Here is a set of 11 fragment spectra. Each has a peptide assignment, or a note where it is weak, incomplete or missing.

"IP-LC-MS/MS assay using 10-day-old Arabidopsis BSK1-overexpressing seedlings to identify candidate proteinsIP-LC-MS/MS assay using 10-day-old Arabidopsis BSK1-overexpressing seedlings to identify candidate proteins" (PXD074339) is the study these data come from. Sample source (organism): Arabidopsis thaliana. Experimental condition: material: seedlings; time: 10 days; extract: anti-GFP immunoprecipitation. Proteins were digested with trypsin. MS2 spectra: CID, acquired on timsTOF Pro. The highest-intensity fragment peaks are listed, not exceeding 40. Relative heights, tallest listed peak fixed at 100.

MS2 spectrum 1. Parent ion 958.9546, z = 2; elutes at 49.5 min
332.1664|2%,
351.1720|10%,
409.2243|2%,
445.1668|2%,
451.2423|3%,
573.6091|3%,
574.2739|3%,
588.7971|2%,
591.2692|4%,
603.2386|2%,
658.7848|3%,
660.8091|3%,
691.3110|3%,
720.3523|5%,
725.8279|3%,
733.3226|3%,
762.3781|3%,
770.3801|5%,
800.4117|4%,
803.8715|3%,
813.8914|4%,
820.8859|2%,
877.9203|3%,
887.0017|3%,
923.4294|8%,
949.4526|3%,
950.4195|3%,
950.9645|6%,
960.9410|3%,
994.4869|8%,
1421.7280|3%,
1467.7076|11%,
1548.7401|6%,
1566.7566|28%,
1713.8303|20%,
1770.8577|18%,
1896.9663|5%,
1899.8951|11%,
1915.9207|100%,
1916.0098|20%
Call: SGPYGQTFRPDNFVFGQ
Confidence: 0.85
Share of listed intensity explained: 37%; Order taken from the database: S1-T7, F8-R9, P10-N12
Assigned peaks: y3 at 351.1720 | y8 at 923.4294 | b7 at 691.3110 | b9 at 994.4869 | b12(2+) at 660.8091 | b13 at 1467.7076 | b14 at 1566.7566 | b15 at 1713.8303 | b16 at 1770.8577 | y15-H2O(2+) at 877.9203 | b13-NH3(2+) at 725.8279 | b14-H2O at 1548.7401 | internal FVFG at 451.2423

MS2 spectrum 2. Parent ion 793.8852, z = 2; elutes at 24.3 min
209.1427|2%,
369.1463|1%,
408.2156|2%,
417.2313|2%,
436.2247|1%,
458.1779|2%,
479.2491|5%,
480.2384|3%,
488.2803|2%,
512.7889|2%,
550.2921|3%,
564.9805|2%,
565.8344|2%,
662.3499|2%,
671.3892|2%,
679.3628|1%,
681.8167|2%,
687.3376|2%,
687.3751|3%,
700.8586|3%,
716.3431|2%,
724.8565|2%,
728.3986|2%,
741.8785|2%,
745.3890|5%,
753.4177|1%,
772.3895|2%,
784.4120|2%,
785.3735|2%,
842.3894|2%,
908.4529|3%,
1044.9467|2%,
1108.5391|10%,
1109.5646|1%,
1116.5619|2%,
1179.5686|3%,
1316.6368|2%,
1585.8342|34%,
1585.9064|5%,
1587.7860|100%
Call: [Carbamidomethyl]-VGGHAAEYGAEALER
Confidence: 0.30
Runners-up: VGGH[Carbamidomethyl]AAEYGAEALER, probability 0.10
Assigned peaks (top candidate): y4 at 488.2803 | y7 at 745.3890 | y8 at 908.4529 | y10 at 1108.5391 | y11 at 1179.5686 | y12 at 1316.6368 | y13(2+) at 687.3376 | b5 at 479.2491 | b8 at 842.3894 | precursor-NH3(2+) at 785.3735

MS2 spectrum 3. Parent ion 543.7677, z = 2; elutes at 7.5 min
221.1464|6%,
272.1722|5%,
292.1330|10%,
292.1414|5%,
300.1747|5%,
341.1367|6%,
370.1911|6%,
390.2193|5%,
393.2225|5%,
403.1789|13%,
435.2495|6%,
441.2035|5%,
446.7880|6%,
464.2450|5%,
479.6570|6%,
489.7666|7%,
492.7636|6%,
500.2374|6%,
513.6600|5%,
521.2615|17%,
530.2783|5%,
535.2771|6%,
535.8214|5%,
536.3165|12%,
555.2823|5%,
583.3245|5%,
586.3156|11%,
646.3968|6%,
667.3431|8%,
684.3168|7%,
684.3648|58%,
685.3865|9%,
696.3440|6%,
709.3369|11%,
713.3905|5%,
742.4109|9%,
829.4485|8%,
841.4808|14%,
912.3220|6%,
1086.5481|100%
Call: C[Carbamidomethyl]GK[Carbamidomethyl]PGHFAR
Confidence: 0.40
Runners-up: [Carbamidomethyl]-C[Carbamidomethyl]GKPGHFAR, probability 0.20
Assigned peaks (top candidate): y3 at 393.2225 | y4 at 530.2783 | y6 at 684.3648 | y7(2+) at 435.2495 | b3 at 403.1789 | b4 at 500.2374 | y6-NH3 at 667.3431 | internal PGH at 292.1414

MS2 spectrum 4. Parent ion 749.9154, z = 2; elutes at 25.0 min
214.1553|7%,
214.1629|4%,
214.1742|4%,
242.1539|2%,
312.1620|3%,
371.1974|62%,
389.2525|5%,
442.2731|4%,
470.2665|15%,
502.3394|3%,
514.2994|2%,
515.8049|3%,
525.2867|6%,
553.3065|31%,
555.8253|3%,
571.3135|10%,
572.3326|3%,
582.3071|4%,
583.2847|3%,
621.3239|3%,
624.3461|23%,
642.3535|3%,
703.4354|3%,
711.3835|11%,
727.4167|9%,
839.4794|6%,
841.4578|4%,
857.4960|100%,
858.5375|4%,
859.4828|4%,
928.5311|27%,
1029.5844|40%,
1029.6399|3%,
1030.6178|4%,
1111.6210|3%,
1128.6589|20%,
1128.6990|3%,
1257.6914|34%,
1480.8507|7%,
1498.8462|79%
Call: [Carbamidomethyl]-AIEVTAPGGGSLNKK
Confidence: 0.70
Assigned peaks: y3 at 389.2525 | y4 at 502.3394 | y9 at 857.4960 | y10 at 928.5311 | y11 at 1029.5844 | y12 at 1128.6589 | y13 at 1257.6914 | b2 at 242.1539 | b3 at 371.1974 | b4 at 470.2665 | b5 at 571.3135 | b6 at 642.3535 | y9-H2O at 839.4794 | y12-NH3 at 1111.6210 | y12-H2O(2+) at 555.8253 | b5-H2O at 553.3065 | b6-H2O at 624.3461 | a2 at 214.1553 | a4 at 442.2731 | precursor at 1498.8462

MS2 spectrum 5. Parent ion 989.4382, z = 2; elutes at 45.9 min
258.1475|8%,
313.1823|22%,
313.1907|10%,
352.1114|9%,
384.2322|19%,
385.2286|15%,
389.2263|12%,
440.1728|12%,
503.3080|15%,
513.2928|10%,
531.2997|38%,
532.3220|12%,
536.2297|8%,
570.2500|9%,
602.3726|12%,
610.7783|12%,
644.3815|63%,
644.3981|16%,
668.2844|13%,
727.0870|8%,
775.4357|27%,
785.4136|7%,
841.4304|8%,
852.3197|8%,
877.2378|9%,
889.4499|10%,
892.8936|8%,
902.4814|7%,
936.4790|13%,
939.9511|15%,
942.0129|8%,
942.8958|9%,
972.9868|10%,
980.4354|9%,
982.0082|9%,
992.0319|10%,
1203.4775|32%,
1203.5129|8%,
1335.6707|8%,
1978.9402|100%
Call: [Carbamidomethyl]-VVGAFIMPC[Carbamidomethyl]GTC[Carbamidomethyl]SYC[Carbamidomethyl]AK
Confidence: 0.40
Assigned peaks: y10 at 1203.4775 | b3 at 313.1907 | b5 at 531.2997 | b6 at 644.3815 | precursor-H2O(2+) at 980.4354

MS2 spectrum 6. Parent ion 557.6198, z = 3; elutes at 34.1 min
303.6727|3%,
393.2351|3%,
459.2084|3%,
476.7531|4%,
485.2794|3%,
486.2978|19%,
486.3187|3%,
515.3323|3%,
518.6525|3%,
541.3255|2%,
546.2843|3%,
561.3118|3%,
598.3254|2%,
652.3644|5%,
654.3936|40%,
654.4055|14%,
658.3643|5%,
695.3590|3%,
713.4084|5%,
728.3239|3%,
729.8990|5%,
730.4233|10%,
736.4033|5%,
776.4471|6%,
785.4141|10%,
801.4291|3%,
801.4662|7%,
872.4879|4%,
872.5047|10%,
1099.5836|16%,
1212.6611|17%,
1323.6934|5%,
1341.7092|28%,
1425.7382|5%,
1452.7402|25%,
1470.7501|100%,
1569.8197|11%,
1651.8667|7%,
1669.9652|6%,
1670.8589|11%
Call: TVEEIFK[Carbamidomethyl]DYSARR
Confidence: 0.55
Runners-up: TVEEIFKD[Carbamidomethyl]YSARR, probability 0.20
Assigned peaks (top candidate): y5 at 652.3644 | y7(2+) at 476.7531 | y8 at 1099.5836 | y9 at 1212.6611 | y10 at 1341.7092 | y11 at 1470.7501 | y12 at 1569.8197 | y12(2+) at 785.4141 | b4 at 459.2084 | y9-NH3(2+) at 598.3254 | y10-H2O at 1323.6934 | y11-H2O at 1452.7402 | precursor at 1670.8589 | internal IFK[Carbamidomethyl]D at 561.3118

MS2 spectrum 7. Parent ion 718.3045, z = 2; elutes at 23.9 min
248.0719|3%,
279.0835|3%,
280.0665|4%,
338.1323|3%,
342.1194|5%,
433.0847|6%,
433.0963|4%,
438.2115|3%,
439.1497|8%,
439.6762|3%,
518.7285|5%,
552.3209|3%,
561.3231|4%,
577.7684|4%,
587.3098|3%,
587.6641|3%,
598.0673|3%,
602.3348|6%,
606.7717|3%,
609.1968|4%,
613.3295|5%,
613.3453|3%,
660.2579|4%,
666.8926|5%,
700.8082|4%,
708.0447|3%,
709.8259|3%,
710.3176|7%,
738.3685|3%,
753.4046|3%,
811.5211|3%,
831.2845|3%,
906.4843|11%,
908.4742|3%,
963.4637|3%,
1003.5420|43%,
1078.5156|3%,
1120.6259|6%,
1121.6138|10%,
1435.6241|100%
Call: C[Pyro-carbamidomethyl]EC[Carbamidomethyl]PPGFKGDGTK
Confidence: 0.30
Assigned peaks: y9 at 906.4843 | b3 at 433.0847 | b7 at 831.2845 | y6-H2O at 587.3098

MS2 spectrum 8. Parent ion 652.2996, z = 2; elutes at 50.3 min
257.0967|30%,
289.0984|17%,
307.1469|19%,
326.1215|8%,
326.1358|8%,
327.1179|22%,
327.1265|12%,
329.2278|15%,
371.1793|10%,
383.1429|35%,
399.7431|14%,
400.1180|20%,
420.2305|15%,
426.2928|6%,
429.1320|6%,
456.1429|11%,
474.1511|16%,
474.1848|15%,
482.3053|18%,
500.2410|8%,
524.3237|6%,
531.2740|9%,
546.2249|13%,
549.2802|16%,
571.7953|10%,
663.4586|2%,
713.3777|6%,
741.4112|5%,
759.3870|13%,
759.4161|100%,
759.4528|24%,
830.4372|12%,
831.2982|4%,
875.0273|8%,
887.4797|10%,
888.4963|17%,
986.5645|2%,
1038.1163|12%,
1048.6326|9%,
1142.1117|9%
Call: C[Pyro-carbamidomethyl]LC[Carbamidomethyl]GAPLEIC[Carbamidomethyl]K
Confidence: 0.75
Assigned peaks: y2 at 307.1469 | y3 at 420.2305 | y4 at 549.2802 | y6 at 759.4161 | y7 at 830.4372 | y8 at 887.4797 | b2 at 257.0967 | b4 at 474.1511 | y4-H2O at 531.2740 | y6-H2O at 741.4112 | y10-H2O(2+) at 571.7953 | b4-H2O at 456.1429 | internal C[Carbamidomethyl]GA at 289.0984

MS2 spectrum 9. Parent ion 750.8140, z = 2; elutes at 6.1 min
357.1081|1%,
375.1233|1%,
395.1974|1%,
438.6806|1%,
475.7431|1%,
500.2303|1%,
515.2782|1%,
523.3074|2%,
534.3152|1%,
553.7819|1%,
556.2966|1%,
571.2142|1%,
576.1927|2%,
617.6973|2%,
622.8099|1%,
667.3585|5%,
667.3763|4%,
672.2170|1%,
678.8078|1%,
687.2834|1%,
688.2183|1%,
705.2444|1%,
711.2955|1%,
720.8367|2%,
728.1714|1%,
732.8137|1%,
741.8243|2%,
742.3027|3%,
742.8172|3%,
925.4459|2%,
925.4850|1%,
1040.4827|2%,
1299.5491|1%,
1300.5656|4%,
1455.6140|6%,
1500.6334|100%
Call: [Carbamidomethyl]-SGSGDDEEGSYGRK
Confidence: 0.35
Assigned peaks: y4 at 523.3074 | y6 at 667.3585 | y8 at 925.4459 | y9 at 1040.4827 | y12 at 1299.5491 | b6 at 576.1927 | b7 at 705.2444 | precursor-H2O(2+) at 741.8243 | precursor-NH3(2+) at 742.3027 | precursor at 1500.6334

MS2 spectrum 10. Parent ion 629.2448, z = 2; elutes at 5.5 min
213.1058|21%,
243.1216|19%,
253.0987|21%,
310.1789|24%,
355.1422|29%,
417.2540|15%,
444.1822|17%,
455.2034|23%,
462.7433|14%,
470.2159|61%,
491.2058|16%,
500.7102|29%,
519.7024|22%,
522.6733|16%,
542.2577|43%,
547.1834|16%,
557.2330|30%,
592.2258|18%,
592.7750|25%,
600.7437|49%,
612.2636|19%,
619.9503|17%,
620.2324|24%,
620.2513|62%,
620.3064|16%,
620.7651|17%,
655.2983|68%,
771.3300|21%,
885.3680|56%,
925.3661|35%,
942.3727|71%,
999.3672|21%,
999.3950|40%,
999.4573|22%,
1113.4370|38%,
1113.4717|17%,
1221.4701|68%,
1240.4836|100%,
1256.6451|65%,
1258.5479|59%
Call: GSGGGGN[Deamidated]DNAC[Carbamidomethyl]YK
Confidence: 0.90
Share of listed intensity explained: 38%; Order taken from the database: G6-D8, N9-A10, Y12-K13
Assigned peaks: y2 at 310.1789 | y3 at 470.2159 | y5 at 655.2983 | y8 at 942.3727 | y9 at 999.3950 | y11 at 1113.4370 | y11(2+) at 557.2330 | y12(2+) at 600.7437 | y10-H2O(2+) at 519.7024 | y12-NH3(2+) at 592.2258 | b6-H2O at 355.1422 | precursor-H2O(2+) at 620.2513

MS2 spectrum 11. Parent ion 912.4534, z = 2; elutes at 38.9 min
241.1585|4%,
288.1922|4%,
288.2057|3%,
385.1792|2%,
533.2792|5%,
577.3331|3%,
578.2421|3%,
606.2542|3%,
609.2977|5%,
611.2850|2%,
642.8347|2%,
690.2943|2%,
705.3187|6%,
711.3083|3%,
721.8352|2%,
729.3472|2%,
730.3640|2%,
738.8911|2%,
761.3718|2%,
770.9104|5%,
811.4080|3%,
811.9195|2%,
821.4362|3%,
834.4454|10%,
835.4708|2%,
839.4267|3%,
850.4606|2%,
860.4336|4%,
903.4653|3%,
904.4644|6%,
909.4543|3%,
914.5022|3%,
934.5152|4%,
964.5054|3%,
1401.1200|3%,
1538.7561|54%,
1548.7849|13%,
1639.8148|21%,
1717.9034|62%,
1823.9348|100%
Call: ALTPDETYVPKAFDEK
Confidence: 0.35
Assigned peaks: y5 at 609.2977 | y7 at 834.4454 | y13 at 1538.7561 | y14 at 1639.8148 | b14 at 1548.7849 | b15(2+) at 839.4267 | y13-NH3(2+) at 761.3718 | y14-H2O(2+) at 811.4080 | precursor-H2O(2+) at 903.4653 | precursor at 1823.9348 | internal PDETY at 606.2542 | internal PDETYV at 705.3187